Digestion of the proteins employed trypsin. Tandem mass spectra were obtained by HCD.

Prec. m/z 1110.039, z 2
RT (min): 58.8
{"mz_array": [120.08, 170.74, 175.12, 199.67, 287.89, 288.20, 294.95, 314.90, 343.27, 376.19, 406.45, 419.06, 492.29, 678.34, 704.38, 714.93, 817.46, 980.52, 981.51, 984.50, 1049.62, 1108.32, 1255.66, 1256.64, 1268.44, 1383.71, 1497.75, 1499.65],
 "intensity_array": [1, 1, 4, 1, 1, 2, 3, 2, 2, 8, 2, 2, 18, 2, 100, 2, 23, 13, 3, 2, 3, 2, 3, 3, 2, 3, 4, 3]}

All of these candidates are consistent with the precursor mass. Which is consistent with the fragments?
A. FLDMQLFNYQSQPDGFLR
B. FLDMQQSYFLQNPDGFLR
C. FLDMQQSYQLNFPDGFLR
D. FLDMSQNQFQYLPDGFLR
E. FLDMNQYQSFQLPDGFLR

Choice D (FLDMSQNQFQYLPDGFLR).

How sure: 0.99
Assignments:
704.38  y_6
817.46  y_7
492.29  y_4
980.52  y_8
376.19  b_3
1497.75  y_12
175.12  y_1
1255.66  y_10
1383.71  y_11
288.20  y_2
120.08  imm. F